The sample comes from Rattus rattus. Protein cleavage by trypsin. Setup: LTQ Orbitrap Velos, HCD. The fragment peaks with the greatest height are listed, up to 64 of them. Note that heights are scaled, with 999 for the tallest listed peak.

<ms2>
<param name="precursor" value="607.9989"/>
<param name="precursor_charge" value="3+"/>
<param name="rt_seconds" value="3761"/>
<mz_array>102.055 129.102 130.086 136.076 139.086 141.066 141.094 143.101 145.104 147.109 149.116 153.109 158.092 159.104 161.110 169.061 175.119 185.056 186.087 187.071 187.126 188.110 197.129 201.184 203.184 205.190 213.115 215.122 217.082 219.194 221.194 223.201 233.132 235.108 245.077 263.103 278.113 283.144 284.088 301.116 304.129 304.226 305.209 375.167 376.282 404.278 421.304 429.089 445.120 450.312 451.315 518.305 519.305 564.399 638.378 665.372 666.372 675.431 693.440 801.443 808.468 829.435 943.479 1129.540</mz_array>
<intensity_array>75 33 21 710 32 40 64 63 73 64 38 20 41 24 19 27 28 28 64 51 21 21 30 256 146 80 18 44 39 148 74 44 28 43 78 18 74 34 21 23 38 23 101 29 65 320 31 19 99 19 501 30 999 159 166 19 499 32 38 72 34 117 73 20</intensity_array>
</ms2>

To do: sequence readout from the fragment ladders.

The neutral mass is 1820.975 Da for the 3+ precursor at m/z 607.9989.

y series from the C-terminal end, starting value H2O + H+ (19.018):
y1 451.315: +432.297 = K(+304.21)
y2 564.399: +113.084 = L/I
y3 693.440: +129.041 = E
y4 808.468: +115.028 = D
Beyond the last y ion, up to the whole peptide (MH+): 1013.51 = a stretch of undetermined residues

b ladder from the N-terminus, baseline proton = 1.007:
b1 404.278: +403.271 = V with the terminal +304.21
b2 519.305: +115.027 = D
b3 666.372: +147.067 = F
b4 829.435: +163.063 = Y
b5 943.479: +114.044 = N
b ion 1129.540: +186.061 = perhaps W, or A + D, or E + G (order unknown)
Final b -> MH+ less water: 674.43 = a stretch of undetermined residues

The complement of y 808.468 lies 71.04 from b 943.479: A

Record: peptide [+304.2054]-VDFYNADELK[+304.2054], matched; mass 1820.977 Da, calculated. The steps do not tell L from I, so the letters chosen there are not shown by the ladders.

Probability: 99%
Peak identities: 102.06 [Imm-E]; 136.08 [Imm-Y]; 158.09 [int NA-CO]; 186.09 [int NA]; 187.07 [int AD]; 217.08 [int DE-CO]; 235.11 [int DF-CO]; 245.08 [int DE]; 263.10 [int DF]; 278.11 [int YN]; 301.12 [int NAD]; 305.21 [tag ion]; 376.28 [a1]; 404.28 [b1]; 451.32 [y1]; 519.31 [b2]; 564.40 [y2]; 638.38 [a3]; 666.37 [b3]; 675.43 [y3-H2O]; 693.44 [y3]; 801.44 [a4]; 808.47 [y4]; 829.44 [b4]; 943.48 [b5]; 1129.54 [b7]